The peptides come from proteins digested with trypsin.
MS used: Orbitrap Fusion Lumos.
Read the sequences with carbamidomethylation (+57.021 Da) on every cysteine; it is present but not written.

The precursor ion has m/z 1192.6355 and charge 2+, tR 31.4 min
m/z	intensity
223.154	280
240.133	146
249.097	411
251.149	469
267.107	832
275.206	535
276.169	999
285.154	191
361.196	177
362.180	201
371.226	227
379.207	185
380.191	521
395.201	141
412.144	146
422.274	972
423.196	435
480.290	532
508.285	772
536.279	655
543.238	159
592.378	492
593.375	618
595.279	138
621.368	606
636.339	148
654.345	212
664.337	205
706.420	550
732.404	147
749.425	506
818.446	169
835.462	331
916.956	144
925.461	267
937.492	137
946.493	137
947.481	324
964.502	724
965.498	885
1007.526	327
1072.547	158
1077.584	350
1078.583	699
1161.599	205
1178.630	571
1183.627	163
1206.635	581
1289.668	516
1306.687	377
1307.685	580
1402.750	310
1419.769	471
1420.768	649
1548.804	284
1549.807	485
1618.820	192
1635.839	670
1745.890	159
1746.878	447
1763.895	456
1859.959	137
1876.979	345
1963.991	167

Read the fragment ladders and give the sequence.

The precursor at m/z 1192.6355 with charge 2+ has a neutral mass of 2383.256 Da.

The y ladder begins at 19.018 (water plus a proton) and is read from the C-terminus:
y2 275.206: +256.188 = a gap consistent with K + K
y3 422.274: +147.068 = F
y5 592.378: +170.104 = a gap consistent with A + V, or G + L/I
y6 706.420: +114.042 = N
y7 835.462: +129.042 = E
y8 964.502: +129.040 = E
y9 1077.584: +113.082 = L/I
y10 1178.630: +101.046 = T
y11 1306.687: +128.057 = Q
y12 1419.769: +113.082 = L/I
y13 1548.804: +129.035 = E
y14 1635.839: +87.035 = S
y15 1763.895: +128.056 = Q
y16 1876.979: +113.084 = L/I
From: last y ion; to: whole peptide (MH+); difference: 507.28 = an unread stretch

b ions read from the N-terminal end; the starting point is a proton (1.007):
b(n) 371.226: +370.219 = an unread stretch
b(n) 508.285: +137.059 = H
b(n) 621.368: +113.083 = L/I
b(n) 749.425: +128.057 = Q
b(n) 965.498: +216.073 = a gap consistent with D + T, or E + S
b(n) 1078.583: +113.085 = L/I
b(n) 1206.635: +128.052 = Q
b(n) 1307.685: +101.050 = T
b(n) 1420.768: +113.083 = L/I
b(n) 1549.807: +129.039 = E

These steps get as far as {370.219}HLQSELQTLEEN{170.104}F{256.188}, leaving the gaps open. Mass does not tell L from I, so L stands for either.

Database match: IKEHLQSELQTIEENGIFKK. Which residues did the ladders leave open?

- IKE: calculated 370.222, observed 370.219
- GI: calculated 170.106, observed 170.104
- KK: calculated 256.190, observed 256.188
Calculated mass 2383.275 Da; observed 2383.256 Da.

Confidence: almost certain, 99%
Fragment ions: 275.21 y2 | 422.27 y3 | 592.38 y5 | 706.42 y6 | 835.46 y7 | 964.50 y8 | 1077.58 y9 | 1178.63 y10 | 1306.69 y11 | 1419.77 y12 | 1548.80 y13 | 1635.84 y14 | 1763.90 y15 | 1876.98 y16 | 1007.53 y17²⁺ | 371.23 b3 | 508.29 b4 | 621.37 b5 | 749.43 b6 | 965.50 b8 | 1078.58 b9 | 1206.64 b10 | 1307.69 b11 | 654.35 b11²⁺ | 1420.77 b12 | 1549.81 b13 | 925.46 b16²⁺ | 946.49 y8-H2O | 1161.60 y10-NH3 | 1618.82 y14-NH3 | 1745.89 y15-H2O | 1746.88 y15-NH3 | 1859.96 y16-NH3 | 732.40 b6-NH3 | 818.45 b7-H2O | 947.48 b8-H2O | 1289.67 b11-H2O | 1402.75 b12-H2O | 916.96 b16-NH3²⁺ | 480.29 a4 | 593.38 a5 | 1183.63 p-H2O²⁺ | 223.15 int HL-CO | 249.10 int EH-H2O | 251.15 int HL | 267.11 int EH | 276.17 int FK | 285.15 int NGI | 362.18 int EHL-H2O | 379.21 int HLQ | 380.19 int EHL | 395.20 int KEH